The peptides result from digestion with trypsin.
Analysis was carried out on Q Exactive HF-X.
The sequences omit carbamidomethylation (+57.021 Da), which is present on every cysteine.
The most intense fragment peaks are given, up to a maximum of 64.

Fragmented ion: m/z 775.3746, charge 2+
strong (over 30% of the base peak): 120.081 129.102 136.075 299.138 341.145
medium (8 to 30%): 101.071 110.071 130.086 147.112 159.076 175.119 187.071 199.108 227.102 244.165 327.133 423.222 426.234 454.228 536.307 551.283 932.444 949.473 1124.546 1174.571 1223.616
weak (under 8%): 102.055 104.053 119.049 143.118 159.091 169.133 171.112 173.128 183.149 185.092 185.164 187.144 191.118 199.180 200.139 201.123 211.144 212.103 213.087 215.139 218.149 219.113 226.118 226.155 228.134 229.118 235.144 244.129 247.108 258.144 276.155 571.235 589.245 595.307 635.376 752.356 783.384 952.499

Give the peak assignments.
y1 +K (147.112) | y2 +E (276.155) | y3 +F (423.222) | y4 +L (536.307) | y5 +V (635.376) | y7 2+ +TD (426.234) | y8 +T (952.499) | y10 +GD (1124.546) | y11 +V (1223.616) | b2 +YY (327.133) | y1-H2O (129.102) | y1-NH3 (130.086) | y2-H2O (258.144) | a2 (299.138) | immonium E (102.055) | immonium F (120.081) | immonium Y (136.075)

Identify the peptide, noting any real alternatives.
YYVGDTTDVLFEK
Estimated probability: 0.99
Competing matches: n/a

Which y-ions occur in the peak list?
y1, y2, y3, y4, y5, y7, y8, y10 and y11.

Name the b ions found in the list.
b2.

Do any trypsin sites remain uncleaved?
None were missed.